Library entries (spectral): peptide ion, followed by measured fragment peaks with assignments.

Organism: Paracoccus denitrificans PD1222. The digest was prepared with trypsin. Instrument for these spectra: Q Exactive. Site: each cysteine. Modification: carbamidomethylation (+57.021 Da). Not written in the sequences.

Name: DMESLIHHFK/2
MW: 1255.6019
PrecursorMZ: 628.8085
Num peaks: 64
88.040 4 a1
102.056 11 Imm-E
104.053 23 Imm-M
110.072 19 Imm-H
120.081 14 Imm-F
129.066 5
129.103 19 y1-H2O
130.087 9 y1-NH3
136.076 6
147.113 18 y1
153.066 4
171.077 58
175.120 9
183.149 12
199.072 9 int(ES-H2O)
201.070 5
211.144 6
216.098 6
217.082 4 int(ES)
217.138 4
219.080 100 a2
228.135 4
229.065 4 b2-H2O
246.091 6
247.075 48 b2
258.099 4
261.089 5 int(ME)
275.125 17 int(HH)
285.135 12 int(HF)
294.181 19 y2
303.178 4
376.117 17 b3
388.210 5 int(IHH)
413.229 4 y3-H2O
422.193 5 int(HHF)
431.241 35 y3
441.256 5 y7^2+
445.139 12 b4-H2O
450.246 11
451.262 5
463.149 7 b4
496.770 7 y8-H2O^2+
505.774 6 y8^2+
558.222 7 b5-H2O
565.276 10
568.300 27 y4
571.296 6 y9^2+
576.237 4 b5
588.326 4
619.803 10 precursor-H2O^2+
681.385 18 y5
705.354 4
717.367 4
735.396 5
761.405 4
794.467 9 y6
818.441 5
826.377 6 b7
864.441 4
881.501 26 y7
963.438 5 b8
992.534 6 y8-H2O
1010.543 21 y8
1028.571 4
Probability: 0.99

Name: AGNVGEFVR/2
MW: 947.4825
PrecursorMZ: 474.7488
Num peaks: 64
70.066 56
72.082 100 Imm-V
74.061 13
75.056 3
84.045 12 Imm-E-H2O
84.082 15
86.092 3
86.097 80
87.056 40 Imm-N
87.080 3
88.040 6
101.071 11 a2
102.056 14 Imm-E
104.054 5
110.072 37
112.087 6 Imm-R-NH3
115.087 3
120.081 9 Imm-F
128.082 3
129.066 21 b2
129.103 23
130.086 3
136.076 9
141.103 3
143.118 8
147.113 9
157.097 3
158.092 7 y1-NH3
159.113 7
172.072 8
175.119 37 y1
183.077 3
183.113 5
183.149 6
186.124 16
187.108 7
201.124 3
211.107 3
226.119 3
228.134 11
243.109 47 b3
243.134 3
246.181 3
257.161 3 y2-NH3
274.188 3 y2
288.203 7
297.157 3
299.171 6
314.183 14
325.188 3
332.154 7
345.223 3
421.259 11 y3
455.209 6
550.295 9 y4
607.320 66 y5
646.368 7
662.301 3
663.301 14
706.387 17 y6
716.373 3
761.397 9
848.428 8
860.419 6 y8-NH3
Probability: 0.99

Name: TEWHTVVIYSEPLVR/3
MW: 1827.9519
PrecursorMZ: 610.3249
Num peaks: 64
136.076 84 Imm-Y
159.092 3 Imm-W
169.133 5
175.119 21 y1
183.149 4 int(PL-CO)
185.165 6 int(VI-CO)
186.087 3
189.087 4 int(SE-CO)
197.128 5
199.071 3 int(SE-H2O)
201.123 3 int(TV)
203.103 6 a2
211.144 6 int(PL)
213.160 3 int(VI)
217.082 5 int(SE)
223.108 5 int(YS-CO)
231.097 4 b2
233.092 7 int(YS-H2O)
242.666 17 y4^2+
249.160 6 int(IY-CO)
251.102 5 int(YS)
257.161 4 y2-NH3
274.187 9 y2
277.155 4 int(IY)
310.214 3 int(PLV)
324.146 6 int(WH)
346.174 3
355.070 3
362.136 4
363.683 5
377.682 3 b6^2+
387.272 6 y3
413.217 3
425.193 3 int(WHT)
427.217 3 b7^2+
437.251 3 int(HTVV)
467.298 10 y4-NH3
484.325 100 y4
526.241 2 a4
554.236 8 b4
595.351 4 y5-H2O
613.367 17 y5
623.334 4
637.273 6 b5-H2O
655.284 15 b5
674.823 4
682.395 3 y6-H2O
700.399 70 y6
710.315 4
726.356 4 a6
736.337 19 b6-H2O
754.352 24 b6
772.885 3
773.388 4
825.427 4 a7
835.409 11 b7-H2O
845.452 6 y7-H2O
853.421 50 b7
863.462 50 y7
901.525 3
902.528 8
948.496 5 b8-H2O
966.505 19 b8
976.547 11 y8
Probability: 0.99

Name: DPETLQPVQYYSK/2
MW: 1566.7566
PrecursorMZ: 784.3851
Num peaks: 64
129.102 9 y1-H2O
136.076 6 Imm-Y
147.113 8 y1
167.082 2
169.134 4
185.092 30 a2
187.145 5 int(TL-CO)
195.077 8 b2-H2O
196.061 4
199.108 5 int(PE-CO)
213.087 37 b2
215.139 5 int(TL)
227.103 20 int(PE)
231.098 5 int(ET)
234.145 16 y2
242.150 6 int(LQ)
244.166 2
299.138 2
310.140 13 int(PET-H2O)
323.137 4
324.117 11 b3-H2O
325.187 20 int(QPV)
328.149 9 int(PET)
342.130 39 b3
343.197 2 int(TLQ)
394.208 4 y6^2+
397.211 16 y3
398.159 5
407.157 5
415.184 6 a4
422.204 4
425.167 51 b4-H2O
436.221 5
443.178 37 b4
460.256 3
487.288 7
488.247 12 int(PVQY)
510.259 5
528.270 6 a5
538.251 27 b5-H2O
556.263 19 b5
560.270 21 y4
573.288 5
599.287 4
623.317 4
651.313 8 int(PVQYY)
666.311 5 b6-H2O
671.305 5 y5-NH3
684.318 12 b6
688.328 15 y5
698.383 14
738.346 6 int(PVQYYS)
787.398 5 y6
811.472 4
866.442 2 y7-H2O
884.452 100 y7
994.497 12 y8-H2O
995.486 36 y8-NH3
1005.472 5
1012.512 11 y8
1104.535 5
1125.593 18 y9
1226.644 17 y10
1355.682 2 y11
Probability: 0.99

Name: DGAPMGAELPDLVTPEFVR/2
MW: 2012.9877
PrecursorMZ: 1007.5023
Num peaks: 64
153.102 4
173.056 5 b2
175.119 5 y1
201.105 8 int(PM-CO)
226.119 2 int(GAP)
229.101 8 int(PM)
244.093 6 b3
254.114 2
258.108 3 int(GAE)
274.187 2 y2
286.122 11 int(PMG)
303.148 4
326.173 1 int(LPD)
329.164 4
341.146 5 b4
344.126 2
357.159 14 int(GAPM)
371.192 2 int(GAEL)
374.183 1
401.149 2
409.210 1
421.256 4 y3
440.197 3
458.211 3
468.191 3
472.186 6 b5
486.202 23 int(PMGAE)
501.204 1
503.231 2
511.194 2 b6-H2O
529.206 3 b6
571.291 8
572.252 2
581.271 2
582.230 2 b7-H2O
599.286 20 int(PMGAEL)
600.251 4
600.282 4
601.224 3
630.325 1 y5-NH3
647.351 21 y5
668.310 2
701.291 2 a8
704.373 2
711.275 3 b8-H2O
714.313 3
729.287 10 b8
748.398 21 y6
814.375 4 a9
824.359 3 b9-H2O
842.371 7 b9
847.467 8 y7
885.958 9 y16^2+
960.551 14 y8
1075.580 3 y9
1128.608 2
1172.632 100 y10
1285.716 20 y11
1396.746 2 y12-H2O
1414.758 15 y12
1485.796 6 y13
1542.817 14 y14
1673.859 3 y15
1770.913 2 y16
Probability: 0.99

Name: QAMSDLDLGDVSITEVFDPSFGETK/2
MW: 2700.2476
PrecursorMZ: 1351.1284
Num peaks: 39
200.104 4 b2
294.298 2
314.117 12 b3-NH3
331.143 3 b3
401.151 4 b4-NH3
431.179 8 int(SDLD)
434.227 5 y4
498.166 7
515.189 2 b5-H2O
516.176 13 b5-NH3
518.226 5 int(PSFGE)
562.222 5
581.294 4 y5
601.266 3
625.086 3
629.267 9 b6-NH3
726.278 3
743.305 8 b7-H2O
744.285 3 b7-NH3
761.315 10 b7
765.378 100 y7
857.373 4 b8-NH3
874.402 3 b8
880.406 18 y8
1027.468 14 y9
1126.550 11 y10
1127.534 3
1128.499 3 b11-NH3
1255.580 9 y11
1356.640 19 y12
1357.620 3
1469.704 4 y13
1470.734 4
1556.757 21 y14
1655.839 10 y15
1827.849 21 y17
1828.881 12
1940.942 3 y18
2055.999 4 y19
Probability: 0.99